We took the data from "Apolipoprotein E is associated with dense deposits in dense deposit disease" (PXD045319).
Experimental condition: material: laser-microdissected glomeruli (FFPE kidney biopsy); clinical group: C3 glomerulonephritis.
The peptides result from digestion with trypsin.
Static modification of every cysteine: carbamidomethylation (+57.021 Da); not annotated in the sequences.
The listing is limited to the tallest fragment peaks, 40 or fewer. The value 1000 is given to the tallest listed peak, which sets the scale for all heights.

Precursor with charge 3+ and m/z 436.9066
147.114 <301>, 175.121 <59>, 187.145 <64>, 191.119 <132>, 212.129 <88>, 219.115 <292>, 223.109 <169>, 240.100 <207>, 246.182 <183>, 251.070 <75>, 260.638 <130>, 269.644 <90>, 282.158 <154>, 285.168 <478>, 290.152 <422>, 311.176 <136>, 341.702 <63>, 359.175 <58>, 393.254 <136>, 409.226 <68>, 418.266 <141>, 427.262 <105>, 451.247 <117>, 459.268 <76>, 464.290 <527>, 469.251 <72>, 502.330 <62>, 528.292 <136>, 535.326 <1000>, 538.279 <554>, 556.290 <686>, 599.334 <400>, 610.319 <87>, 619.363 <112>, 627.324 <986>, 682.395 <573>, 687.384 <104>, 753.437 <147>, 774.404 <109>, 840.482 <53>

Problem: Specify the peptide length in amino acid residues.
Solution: Residues: 12.

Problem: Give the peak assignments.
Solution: y5 = 535.33, b6 = 627.32, b5 = 556.29, y6 = 682.40, b5-H2O = 538.28, y4 = 464.29, b2 = 285.17, AFA internal = 290.15, a6 = 599.33, y1 = 147.11, AF internal = 219.12, y2 = 246.18, y7 = 753.44, a5 = 528.29, y3 = 393.25, AF-CO internal = 191.12, b4-H2O = 451.25, b7 = 774.40, b5-H2O^2 = 269.64, b4 = 469.25, y6^2 = 341.70, y8 = 840.48

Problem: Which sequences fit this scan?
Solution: RQPSSAFAAFVK
Confidence in the match: confident
Runners-up: none in contention